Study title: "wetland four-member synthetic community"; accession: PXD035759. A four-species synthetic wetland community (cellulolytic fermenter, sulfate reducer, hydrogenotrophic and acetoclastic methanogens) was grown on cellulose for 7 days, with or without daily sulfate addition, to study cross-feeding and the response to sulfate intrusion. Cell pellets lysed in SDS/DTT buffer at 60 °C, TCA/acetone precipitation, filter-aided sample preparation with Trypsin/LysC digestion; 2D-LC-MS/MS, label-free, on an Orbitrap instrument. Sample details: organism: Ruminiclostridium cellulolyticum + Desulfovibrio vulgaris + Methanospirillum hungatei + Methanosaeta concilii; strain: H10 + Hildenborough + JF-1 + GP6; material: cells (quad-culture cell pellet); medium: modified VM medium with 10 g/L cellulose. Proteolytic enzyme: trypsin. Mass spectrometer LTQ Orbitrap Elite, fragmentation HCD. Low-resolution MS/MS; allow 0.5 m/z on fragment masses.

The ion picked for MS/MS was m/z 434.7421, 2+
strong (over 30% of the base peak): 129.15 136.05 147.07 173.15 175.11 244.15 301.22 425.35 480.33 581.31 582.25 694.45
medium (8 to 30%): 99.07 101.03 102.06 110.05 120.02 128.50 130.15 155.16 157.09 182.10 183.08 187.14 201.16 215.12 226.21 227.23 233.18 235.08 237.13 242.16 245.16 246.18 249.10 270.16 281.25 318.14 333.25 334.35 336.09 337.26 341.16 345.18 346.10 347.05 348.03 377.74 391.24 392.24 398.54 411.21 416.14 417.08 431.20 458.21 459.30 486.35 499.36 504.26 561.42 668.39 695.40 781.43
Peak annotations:
imm. F 120.02
y1-H2O+ 129.15
a2+ or y1+ 147.07
b2-H2O+ 157.09
b2+ 175.11
y2+ 246.18
b3-H2O+ 270.16
y3+ 333.25
y7++ 391.24
y4+ 480.33
y5+ 581.31
y5+ iso1 582.25
y6+ 694.45
y6+ iso1 695.40
y7+ 781.43
Candidate: SSITFSVK
Estimated confidence: 99%
Molecular formula: C39H65N9O13 | Calculated mass: 867.4702 Da | Precursor mass error: -0.6 ppm | Share of listed intensity explained: 42% | Cleavages seen: 6 of 7 | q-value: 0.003 | Residues the ladder does not order: V7-K8